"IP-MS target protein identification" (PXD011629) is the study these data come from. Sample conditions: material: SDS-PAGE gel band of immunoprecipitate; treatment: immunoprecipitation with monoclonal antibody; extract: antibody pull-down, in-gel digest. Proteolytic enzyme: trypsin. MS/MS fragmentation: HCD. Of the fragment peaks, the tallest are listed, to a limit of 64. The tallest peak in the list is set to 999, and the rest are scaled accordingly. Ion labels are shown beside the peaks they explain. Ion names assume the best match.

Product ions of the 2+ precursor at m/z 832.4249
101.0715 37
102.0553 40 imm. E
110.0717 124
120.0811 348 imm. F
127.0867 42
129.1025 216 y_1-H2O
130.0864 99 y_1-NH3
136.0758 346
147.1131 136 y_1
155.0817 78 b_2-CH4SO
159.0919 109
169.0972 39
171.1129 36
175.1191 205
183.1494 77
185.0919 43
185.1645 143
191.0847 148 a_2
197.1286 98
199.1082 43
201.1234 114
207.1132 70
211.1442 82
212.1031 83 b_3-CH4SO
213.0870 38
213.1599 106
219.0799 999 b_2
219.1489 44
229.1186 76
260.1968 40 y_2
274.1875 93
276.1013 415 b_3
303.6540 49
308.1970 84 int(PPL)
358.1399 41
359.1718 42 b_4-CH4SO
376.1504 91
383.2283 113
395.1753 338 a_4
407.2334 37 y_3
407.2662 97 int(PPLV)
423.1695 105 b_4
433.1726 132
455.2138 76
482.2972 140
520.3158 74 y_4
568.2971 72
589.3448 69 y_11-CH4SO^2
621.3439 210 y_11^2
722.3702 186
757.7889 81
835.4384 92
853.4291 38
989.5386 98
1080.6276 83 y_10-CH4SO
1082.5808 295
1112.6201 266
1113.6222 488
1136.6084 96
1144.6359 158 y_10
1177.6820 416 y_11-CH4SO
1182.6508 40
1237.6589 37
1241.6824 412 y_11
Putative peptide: M[Oxidation]AGFPPLVAEDIM[Oxidation]LK
Assignment confidence: 99%
Formula: C75H122N16O22S2
Calculated monoisotopic mass: 1662.8361 Da
Precursor error: -0.5 ppm
Bonds covered: 8 of 14
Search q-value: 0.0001
Measured neutral mass: 1662.835 Da